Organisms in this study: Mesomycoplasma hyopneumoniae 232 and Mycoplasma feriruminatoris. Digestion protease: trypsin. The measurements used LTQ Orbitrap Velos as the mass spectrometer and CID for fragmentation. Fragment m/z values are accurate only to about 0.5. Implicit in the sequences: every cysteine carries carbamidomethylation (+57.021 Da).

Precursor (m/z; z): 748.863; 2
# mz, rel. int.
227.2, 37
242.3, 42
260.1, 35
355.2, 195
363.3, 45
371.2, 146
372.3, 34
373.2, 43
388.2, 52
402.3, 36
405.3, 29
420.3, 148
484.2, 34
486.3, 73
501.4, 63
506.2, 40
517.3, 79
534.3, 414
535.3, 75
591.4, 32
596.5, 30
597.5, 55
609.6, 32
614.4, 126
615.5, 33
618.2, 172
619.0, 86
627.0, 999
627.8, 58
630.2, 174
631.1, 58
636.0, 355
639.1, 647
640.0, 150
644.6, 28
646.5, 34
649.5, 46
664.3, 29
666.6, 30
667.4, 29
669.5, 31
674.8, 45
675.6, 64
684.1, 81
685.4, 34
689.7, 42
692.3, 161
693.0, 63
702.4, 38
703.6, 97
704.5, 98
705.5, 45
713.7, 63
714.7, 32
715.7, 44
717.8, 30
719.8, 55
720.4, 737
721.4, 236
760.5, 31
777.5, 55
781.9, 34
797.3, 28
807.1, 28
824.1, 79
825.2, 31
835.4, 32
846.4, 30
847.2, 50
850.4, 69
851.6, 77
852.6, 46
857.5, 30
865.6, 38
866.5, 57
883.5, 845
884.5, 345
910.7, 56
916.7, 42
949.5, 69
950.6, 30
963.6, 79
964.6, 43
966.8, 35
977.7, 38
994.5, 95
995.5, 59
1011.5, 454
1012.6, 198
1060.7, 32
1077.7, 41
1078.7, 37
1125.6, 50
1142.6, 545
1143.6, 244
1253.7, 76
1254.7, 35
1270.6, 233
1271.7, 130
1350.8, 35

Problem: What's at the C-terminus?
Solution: Lysine, K.

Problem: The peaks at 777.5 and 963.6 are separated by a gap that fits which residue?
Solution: The two peaks differ by 186.1; this matches tryptophan (W), residue mass 186.1.

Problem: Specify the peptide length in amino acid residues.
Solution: It contains 12 residues.

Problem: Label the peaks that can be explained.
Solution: 363.3 [y3]; 420.3 [y4]; 534.3 [y5]; 720.4 [y6]; 883.5 [y7]; 1011.5 [y8]; 1142.6 [y9]; 1270.6 [y10]; 636.0 [y10^2+]; 692.3 [y11^2+]; 227.2 [b2]; 355.2 [b3]; 486.3 [b4]; 614.4 [b5]; 777.5 [b6]; 963.6 [b7]; 1077.7 [b8]; 402.3 [y4-H2O]; 517.3 [y5-NH3]; 702.4 [y6-H2O]; 866.5 [y7-NH3]; 994.5 [y8-NH3]; 1125.6 [y9-NH3]; 627.0 [y10-H2O^2+]; 597.5 [b5-NH3]; 760.5 [b6-NH3]; 1060.7 [b8-NH3]; 535.3 [y5 13C]; 615.5 [b5 13C]; 721.4 [y6 13C]; 884.5 [y7 13C]; 964.6 [b7 13C]; 995.5 [y8-NH3 13C]; 1012.6 [y8 13C]; 1143.6 [y9 13C]; 1271.7 [y10 13C]

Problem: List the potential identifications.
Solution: ILQMQYWNGSEK (prob. 0.99)

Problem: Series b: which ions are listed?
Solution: b2, b3, b4, b5, b6, b7 and b8.

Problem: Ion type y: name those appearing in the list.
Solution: y3, y4, y5, y6, y7, y8, y9, y10 and y11.

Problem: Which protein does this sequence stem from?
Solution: Pyruvate dehydrogenase E1 component subunit alpha (pdhA, Q601D7, Mesomycoplasma hyopneumoniae), residues 121 to 132.